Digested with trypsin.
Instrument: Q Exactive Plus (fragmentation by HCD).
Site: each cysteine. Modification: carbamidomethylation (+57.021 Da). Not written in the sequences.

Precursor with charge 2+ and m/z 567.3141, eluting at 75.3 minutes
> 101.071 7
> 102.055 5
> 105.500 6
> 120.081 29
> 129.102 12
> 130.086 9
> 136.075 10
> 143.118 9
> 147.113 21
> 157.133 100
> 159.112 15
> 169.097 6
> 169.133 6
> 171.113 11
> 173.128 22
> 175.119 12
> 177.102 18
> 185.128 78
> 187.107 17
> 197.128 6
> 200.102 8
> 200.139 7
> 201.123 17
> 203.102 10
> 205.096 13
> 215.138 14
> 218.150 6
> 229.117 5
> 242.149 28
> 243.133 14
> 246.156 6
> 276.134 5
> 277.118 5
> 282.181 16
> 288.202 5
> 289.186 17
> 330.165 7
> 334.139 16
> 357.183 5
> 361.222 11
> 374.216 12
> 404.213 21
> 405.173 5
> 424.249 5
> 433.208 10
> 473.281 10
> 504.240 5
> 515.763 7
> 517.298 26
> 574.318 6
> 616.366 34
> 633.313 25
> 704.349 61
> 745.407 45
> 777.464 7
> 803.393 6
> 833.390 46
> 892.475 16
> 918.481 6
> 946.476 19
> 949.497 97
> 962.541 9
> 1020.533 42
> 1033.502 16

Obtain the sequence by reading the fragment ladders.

The precursor, m/z 567.3141 with charge state 2+, has neutral mass 1132.614 Da.

The y ions, taken from the C-terminus, build up from water plus a proton (19.018):
y1 147.113: +128.095 = K
y2 218.150: +71.037 = A
y3 289.186: +71.036 = A
y4 404.213: +115.027 = D
y5 517.298: +113.085 = L/I
y6 616.366: +99.068 = V
y7 745.407: +129.041 = E
y8 892.475: +147.068 = F
y9 949.497: +57.022 = G
y10 1020.533: +71.036 = A
Last y ion to MH+: 113.09 = L/I

b series read N-terminus first; origin at a proton (1.007):
b2 185.128: +184.121 = a mass that would fit A + L/I
b3 242.149: +57.021 = G

The spectrum matches LAGFEVIDAAK, whose calculated mass is 1132.613 Da. Caveat: nothing in these steps tells L from I.

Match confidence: 99%
Ion assignments:
  157.133 a2
  949.497 y9
  185.128 b2
  745.407 y7
  1020.533 y10
  616.366 y6
  120.081 imm(F)
  242.149 b3
  517.298 y5
  404.213 y4
  147.113 y1
  177.102 GF-28 internal
  201.123 y2-17
  289.186 y3
  892.475 y8
  334.139 GFE internal
  205.096 GF internal
  129.102 y1-18
  433.208 GFEV internal
  130.086 y1-17
  200.139 y2-18
  218.150 y2
  102.055 imm(E)
  229.117 EV internal
  277.118 FE internal
  405.173 AGFE internal
  276.134 AGF internal